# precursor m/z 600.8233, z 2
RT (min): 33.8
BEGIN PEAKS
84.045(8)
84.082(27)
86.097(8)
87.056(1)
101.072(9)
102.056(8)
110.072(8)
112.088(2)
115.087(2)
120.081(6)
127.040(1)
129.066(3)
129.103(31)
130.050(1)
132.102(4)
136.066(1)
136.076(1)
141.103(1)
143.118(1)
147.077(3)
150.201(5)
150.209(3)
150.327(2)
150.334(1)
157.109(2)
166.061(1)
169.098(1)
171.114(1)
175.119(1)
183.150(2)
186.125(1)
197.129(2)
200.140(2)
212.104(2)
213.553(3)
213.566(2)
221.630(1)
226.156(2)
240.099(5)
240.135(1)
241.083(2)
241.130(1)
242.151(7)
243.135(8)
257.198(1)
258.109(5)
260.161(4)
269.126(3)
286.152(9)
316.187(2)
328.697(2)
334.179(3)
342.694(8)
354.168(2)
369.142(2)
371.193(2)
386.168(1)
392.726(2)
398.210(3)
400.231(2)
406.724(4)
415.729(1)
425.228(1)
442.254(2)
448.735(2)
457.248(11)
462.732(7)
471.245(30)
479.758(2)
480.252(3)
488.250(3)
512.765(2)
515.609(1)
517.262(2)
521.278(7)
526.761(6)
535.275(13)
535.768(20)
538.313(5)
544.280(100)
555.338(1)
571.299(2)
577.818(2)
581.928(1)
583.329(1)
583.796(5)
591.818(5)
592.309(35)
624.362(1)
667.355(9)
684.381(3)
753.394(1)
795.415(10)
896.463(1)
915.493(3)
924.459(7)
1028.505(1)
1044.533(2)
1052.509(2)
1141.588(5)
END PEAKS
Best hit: RERLEQEQL - 0.99
PTMs: none
Explained intensity: 42%
Bond coverage: 8 of 8
Protein match: Protein enabled homolog (ENAH, Q8N8S7)
Location: 183-191
Species: Homo sapiens
Observed mass: 1199.632 Da
Order not fixed by the main ion series: none
Peak identities: 84.045 is immonium E-H2O, 86.097 is immonium L/I, 101.072 is immonium Q, 102.056 is immonium E, 112.088 is immonium R-NH3, 132.102 is y1, 242.151 is y2-H2O, 243.135 is y2-NH3, 260.161 is y2, 269.126 is b2-NH3, 286.152 is b2, 334.179 is b5-NH3++, 342.694 is b5++, 371.193 is y3-H2O, 386.168 is internal QEQ, 398.210 is b6-NH3++, 406.724 is b6++, 425.228 is b3-NH3, 442.254 is b3, 462.732 is b7-NH3++, 471.245 is b7++, 517.262 is y4, 526.761 is b8-NH3++, 535.275 is b8++, 538.313 is b4-NH3, 555.338 is b4, 591.818 is precursor-H2O++, 592.309 is precursor-NH3++, 667.355 is b5-NH3, 684.381 is b5, 795.415 is b6-NH3, 915.493 is y7, 924.459 is b7-NH3, 1044.533 is y8, 1052.509 is b8-NH3

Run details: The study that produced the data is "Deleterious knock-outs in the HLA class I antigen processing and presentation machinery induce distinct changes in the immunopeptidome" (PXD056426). Sample origin: Homo sapiens. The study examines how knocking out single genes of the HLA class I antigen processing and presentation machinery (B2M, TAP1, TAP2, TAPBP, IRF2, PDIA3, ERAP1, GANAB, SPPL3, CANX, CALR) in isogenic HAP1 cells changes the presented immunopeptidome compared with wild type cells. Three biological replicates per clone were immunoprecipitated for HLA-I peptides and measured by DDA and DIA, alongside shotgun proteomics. Sample conditions: strain: HAP1; material: cultured cells; extract: HLA class I immunopeptides (W6/32 immunoprecipitation). Note that the peptides were measured with no protease digestion. The peptide ions were fragmented by HCD; the mass spectrometer was Q Exactive HF.